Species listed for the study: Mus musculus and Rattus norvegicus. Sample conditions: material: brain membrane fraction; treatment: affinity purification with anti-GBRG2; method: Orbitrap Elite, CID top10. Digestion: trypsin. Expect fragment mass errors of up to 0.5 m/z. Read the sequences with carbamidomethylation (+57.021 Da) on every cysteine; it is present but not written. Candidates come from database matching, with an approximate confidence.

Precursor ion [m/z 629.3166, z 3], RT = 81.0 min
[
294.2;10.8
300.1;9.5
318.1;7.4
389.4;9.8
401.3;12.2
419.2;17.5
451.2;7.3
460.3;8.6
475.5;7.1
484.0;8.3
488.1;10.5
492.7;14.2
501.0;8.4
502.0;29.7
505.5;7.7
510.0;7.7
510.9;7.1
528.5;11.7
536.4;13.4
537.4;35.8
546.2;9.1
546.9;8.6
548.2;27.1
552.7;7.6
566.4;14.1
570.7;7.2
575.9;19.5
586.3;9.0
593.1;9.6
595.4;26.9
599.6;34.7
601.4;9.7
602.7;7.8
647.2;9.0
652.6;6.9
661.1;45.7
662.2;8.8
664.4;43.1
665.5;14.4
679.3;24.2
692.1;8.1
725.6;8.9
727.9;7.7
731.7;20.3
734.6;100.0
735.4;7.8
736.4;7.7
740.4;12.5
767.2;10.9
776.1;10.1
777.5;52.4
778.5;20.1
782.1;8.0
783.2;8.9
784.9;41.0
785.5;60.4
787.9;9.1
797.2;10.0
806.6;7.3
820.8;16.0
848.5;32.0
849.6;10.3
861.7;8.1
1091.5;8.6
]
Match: (fo)-MSATFIGNSTAIQELFK (prob. 0.55); MS(fo)ATFIGNSTAIQELFK (prob. 0.35)
Identified fragments for the first candidate: 294.2 (y2), 300.1 (b3-18), 318.1 (b3), 401.3 (b4-18), 419.2 (b4), 460.3 (b9-18^2), 475.5 (y8^2), 510.0 (y9-18^2), 536.4 (y4), 575.9 (y10^2), 602.7 (b12-18^2), 661.1 (y12^2), 664.4 (y5), 665.5 (y5 M+1), 679.3 (b6), 734.6 (y13^2), 736.4 (b7), 740.4 (b14^2), 776.1 (y14-18^2), 777.5 (y6), 778.5 (y6 M+1), 784.9 (y14^2), 787.9 (b15-18^2), 797.2 (b15^2), 820.8 (y15^2), 848.5 (y7), 849.6 (y7 M+1), 861.7 (b16-18^2), 1091.5 (b11-18)